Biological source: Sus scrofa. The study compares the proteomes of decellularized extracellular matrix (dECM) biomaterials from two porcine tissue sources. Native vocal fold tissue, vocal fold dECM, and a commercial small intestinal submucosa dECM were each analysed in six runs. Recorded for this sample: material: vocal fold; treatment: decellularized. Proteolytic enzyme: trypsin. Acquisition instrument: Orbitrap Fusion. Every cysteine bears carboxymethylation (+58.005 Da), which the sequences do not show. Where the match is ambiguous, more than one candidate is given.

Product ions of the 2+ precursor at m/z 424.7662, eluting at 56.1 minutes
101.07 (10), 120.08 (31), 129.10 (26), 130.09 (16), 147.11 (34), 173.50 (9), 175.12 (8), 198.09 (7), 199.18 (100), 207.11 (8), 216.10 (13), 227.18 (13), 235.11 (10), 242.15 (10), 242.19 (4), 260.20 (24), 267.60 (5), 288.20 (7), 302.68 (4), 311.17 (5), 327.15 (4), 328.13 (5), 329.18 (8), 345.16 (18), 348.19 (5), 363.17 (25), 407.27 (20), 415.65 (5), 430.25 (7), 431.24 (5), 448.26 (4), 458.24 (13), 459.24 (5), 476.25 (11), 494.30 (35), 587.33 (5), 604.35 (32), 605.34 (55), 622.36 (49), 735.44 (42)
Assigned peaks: 147.11 y1 +K | 260.20 y2 +L | 407.27 y3 +F | 494.30 y4 +S | 622.36 y5 +Q | 735.44 y6 +L | 227.18 b2 +LL | 129.10 y1-H2O | 130.09 y1-NH3 | 242.19 y2-H2O | 604.35 y5-H2O | 605.34 y5-NH3 | 302.68 y5-H2O^2 | 199.18 a2 | 198.09 int(QS-H2O) | 207.11 int(SF-CO) | 216.10 int(QS) | 235.11 int(SF) | 242.15 int(LQ) | 311.17 int(LQS-H2O) | 329.18 int(LQS) | 345.16 int(QSF-H2O) | 348.19 int(SFL) | 363.17 int(QSF) | 476.25 int(LQSF) | 101.07 Q immonium | 120.08 F immonium
Best hit: LLQSFLK - firm, 99%
Modified residues: none
Precursor error: +1.3 ppm
Explained intensity: 88%
Bonds covered: 6 of 6
Residues the ladder does not order: none